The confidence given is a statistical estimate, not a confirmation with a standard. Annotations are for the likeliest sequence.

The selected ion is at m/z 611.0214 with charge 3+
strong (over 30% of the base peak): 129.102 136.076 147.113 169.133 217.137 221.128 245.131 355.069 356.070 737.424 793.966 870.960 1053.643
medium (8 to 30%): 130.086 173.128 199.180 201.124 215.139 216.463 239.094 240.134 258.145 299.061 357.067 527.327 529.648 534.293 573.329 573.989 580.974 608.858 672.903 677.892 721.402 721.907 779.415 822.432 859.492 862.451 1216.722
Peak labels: 129.102 = y1-H2O | 130.086 = y1-NH3 | 136.076 = imm(Y) | 147.113 = y1 | 217.137 = a2 | 245.131 = b2 | 258.145 = y2-H2O | 527.327 = y9(2+) | 529.648 = y13(3+) | 534.293 = int. LEKY | 573.329 = y14(3+) | 608.858 = y10(2+) | 672.903 = y11(2+) | 721.907 = b12(2+) | 737.424 = y12(2+) | 793.966 = y13(2+) | 859.492 = y14(2+) | 1053.643 = y9
Likeliest peptide: LMLEKYPGIRQILEK (secure, 99%)
Modifications: none
Chemical formula: C84H143N21O22S
Monoisotopic mass: 1830.0437 Da
Error: -0.7 ppm
Bond coverage: 8 of 14
Taxon: Mus musculus
Neutral mass: 1830.042 Da

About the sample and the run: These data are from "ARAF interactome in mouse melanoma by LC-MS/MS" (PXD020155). The material is from Mus musculus. The sample: strain: NRAS-mutated mouse melanoma cells; material: cultured melanoma cells; medium: HAM F-12 with 10% fetal bovine serum; extract: anti-ARAF immunoprecipitation, on-bead tryptic digest. Proteins were subjected to digestion with trypsin. The instrument was Q Exactive HF-X, and the fragmentation method was HCD.